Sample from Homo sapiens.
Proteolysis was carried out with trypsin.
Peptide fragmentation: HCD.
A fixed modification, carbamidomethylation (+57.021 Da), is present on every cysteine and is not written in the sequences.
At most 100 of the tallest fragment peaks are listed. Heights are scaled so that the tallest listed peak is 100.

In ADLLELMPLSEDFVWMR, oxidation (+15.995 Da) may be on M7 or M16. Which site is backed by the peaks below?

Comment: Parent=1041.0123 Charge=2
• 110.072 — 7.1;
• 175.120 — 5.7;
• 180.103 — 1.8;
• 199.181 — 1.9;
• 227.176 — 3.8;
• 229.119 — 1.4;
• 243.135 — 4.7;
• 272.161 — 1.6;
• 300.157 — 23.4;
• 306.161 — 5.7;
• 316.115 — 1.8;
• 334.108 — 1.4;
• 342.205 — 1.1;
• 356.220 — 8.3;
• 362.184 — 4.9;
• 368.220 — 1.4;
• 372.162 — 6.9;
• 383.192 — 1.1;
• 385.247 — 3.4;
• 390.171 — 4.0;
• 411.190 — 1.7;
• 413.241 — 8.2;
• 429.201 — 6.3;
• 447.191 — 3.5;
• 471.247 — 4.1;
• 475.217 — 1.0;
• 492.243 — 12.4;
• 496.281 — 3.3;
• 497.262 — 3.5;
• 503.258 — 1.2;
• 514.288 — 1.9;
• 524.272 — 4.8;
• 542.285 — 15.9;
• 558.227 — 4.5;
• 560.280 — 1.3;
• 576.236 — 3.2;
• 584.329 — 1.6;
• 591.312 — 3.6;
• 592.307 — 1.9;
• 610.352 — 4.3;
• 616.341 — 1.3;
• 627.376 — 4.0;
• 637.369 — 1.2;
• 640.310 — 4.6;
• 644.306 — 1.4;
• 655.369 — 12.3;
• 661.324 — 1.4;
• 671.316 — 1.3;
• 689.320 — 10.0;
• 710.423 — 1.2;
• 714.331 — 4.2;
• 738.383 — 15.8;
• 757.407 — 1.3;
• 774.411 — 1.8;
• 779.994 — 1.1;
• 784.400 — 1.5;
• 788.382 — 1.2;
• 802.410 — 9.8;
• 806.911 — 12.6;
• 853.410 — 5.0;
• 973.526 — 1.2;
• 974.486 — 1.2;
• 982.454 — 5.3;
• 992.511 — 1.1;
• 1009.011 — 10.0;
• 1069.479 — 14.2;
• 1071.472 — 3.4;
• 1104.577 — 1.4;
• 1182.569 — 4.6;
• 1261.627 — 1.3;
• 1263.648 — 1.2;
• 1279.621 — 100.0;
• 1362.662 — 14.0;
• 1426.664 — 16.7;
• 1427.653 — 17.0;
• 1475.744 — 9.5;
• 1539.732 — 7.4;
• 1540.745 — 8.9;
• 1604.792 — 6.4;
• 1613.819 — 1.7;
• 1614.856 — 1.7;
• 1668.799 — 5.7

The modification is placed on M7, which gives ADLLELM(ox)PLSEDFVWMR. Ion(s) y5 at 738.383, y8 at 1069.479 and y10 at 1279.621: match for M7, no match for M16.

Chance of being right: 99%
Peak labels: 175.120: y1 | 199.181: internal-LL-CO | 227.176: internal-LL | 229.119: internal-DL | 243.135: internal-LE | 272.161: a3 | 300.157: b3 | 306.161: y2 | 342.205: internal-DLL | 356.220: internal-LLE | 372.162: internal-ELM(ox)-H2O | 385.247: a4 | 390.171: internal-ELM(ox) | 413.241: b4 | 471.247: internal-DLLE | 475.217: y3-NH3 | 492.243: y3 | 503.258: internal-LELM(ox) | 514.288: a5 | 524.272: b5-H2O | 542.285: b5 | 591.312: y4 | 627.376: a6 | 637.369: b6-H2O | 640.310: y10^2+ | 655.369: b6 | 689.320: internal-PLSEDF | 738.383: y5 | 774.411: a7 | 784.400: b7-H2O | 802.410: b7 | 853.410: y6 | 982.454: y7 | 1009.011: prec-CH4SO^2+ | 1069.479: y8 | 1182.569: y9 | 1261.627: y10-H2O | 1279.621: y10 | 1362.662: y11-CH4SO | 1426.664: y11 | 1475.744: y12-CH4SO | 1539.732: y12 | 1540.745: y12 iso1 | 1604.792: y13-CH4SO | 1668.799: y13